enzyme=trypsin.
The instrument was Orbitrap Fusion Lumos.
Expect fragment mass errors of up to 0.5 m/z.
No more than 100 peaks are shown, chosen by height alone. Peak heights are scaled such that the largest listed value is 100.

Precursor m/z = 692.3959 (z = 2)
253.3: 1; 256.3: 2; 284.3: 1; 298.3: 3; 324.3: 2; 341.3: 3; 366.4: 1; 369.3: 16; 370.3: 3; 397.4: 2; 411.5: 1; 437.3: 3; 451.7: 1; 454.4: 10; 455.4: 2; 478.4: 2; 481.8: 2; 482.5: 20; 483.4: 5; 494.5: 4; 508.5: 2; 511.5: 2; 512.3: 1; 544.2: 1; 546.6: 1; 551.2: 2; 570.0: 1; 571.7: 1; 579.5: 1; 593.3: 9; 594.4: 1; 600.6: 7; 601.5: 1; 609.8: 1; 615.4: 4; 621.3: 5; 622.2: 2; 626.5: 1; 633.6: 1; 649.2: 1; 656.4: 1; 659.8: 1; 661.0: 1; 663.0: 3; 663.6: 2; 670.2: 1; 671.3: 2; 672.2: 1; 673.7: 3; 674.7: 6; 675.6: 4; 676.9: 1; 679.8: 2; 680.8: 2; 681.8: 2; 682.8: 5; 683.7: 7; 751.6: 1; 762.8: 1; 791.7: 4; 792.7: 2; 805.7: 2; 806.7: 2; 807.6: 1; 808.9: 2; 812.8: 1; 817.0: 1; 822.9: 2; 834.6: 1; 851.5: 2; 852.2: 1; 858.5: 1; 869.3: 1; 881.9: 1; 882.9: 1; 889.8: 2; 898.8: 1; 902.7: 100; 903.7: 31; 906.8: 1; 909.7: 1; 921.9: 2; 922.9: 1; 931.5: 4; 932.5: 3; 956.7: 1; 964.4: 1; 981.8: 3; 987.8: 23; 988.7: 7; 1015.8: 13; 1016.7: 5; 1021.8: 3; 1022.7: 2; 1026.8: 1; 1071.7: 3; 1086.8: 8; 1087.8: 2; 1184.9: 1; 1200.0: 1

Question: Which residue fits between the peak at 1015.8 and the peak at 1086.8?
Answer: The separation is 71.0, consistent with alanine (A) at residue mass 71.0.

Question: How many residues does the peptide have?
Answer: Length: 13 residues.

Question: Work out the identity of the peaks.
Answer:
* 478.4 = y4
* 593.3 = y5
* 805.7 = y7
* 902.7 = y8
* 1015.8 = y9
* 1086.8 = y10
* 600.6 = y11++
* 298.3 = b3
* 369.3 = b4
* 482.5 = b5
* 791.7 = b8
* 674.7 = b7-H2O
* 341.3 = a4
* 454.4 = a5
* 683.7 = precursor-H2O++
* 370.3 = b4 iso1
* 483.4 = b5 iso1
* 594.4 = y5 iso1
* 792.7 = b8 iso1
* 903.7 = y8 iso1
* 1016.7 = y9 iso1
* 1087.8 = y10 iso1

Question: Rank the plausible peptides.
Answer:
* LALALPLVDSSER (near certain, 99%)